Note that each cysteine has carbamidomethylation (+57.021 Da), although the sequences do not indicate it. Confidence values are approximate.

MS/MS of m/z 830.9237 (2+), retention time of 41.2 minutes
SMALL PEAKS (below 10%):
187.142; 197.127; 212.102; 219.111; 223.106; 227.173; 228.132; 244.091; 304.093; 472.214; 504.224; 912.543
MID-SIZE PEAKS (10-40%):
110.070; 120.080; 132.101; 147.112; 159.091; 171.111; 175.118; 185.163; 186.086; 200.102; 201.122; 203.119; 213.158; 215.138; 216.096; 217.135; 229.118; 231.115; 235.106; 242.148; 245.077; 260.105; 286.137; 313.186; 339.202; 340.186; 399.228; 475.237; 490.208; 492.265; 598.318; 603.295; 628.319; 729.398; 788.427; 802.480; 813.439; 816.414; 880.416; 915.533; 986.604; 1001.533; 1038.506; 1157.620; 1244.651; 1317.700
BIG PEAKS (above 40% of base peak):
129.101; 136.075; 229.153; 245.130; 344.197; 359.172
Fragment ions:
y1	175.12
y7	802.48
y9	986.60
y12	1317.70
b2	245.08
Sequences that fit:
#1 EDVDSEALTTLVVNR (confidence 0.50)
#2 other (confidence 0.50)
Neutral mass: 1659.833 Da

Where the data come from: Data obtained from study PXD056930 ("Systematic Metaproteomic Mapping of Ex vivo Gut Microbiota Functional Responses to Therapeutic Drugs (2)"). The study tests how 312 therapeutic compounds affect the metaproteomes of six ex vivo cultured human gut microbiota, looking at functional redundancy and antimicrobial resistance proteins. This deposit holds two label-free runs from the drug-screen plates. Digested with trypsin. Instrument: Orbitrap Exploris 480, HCD.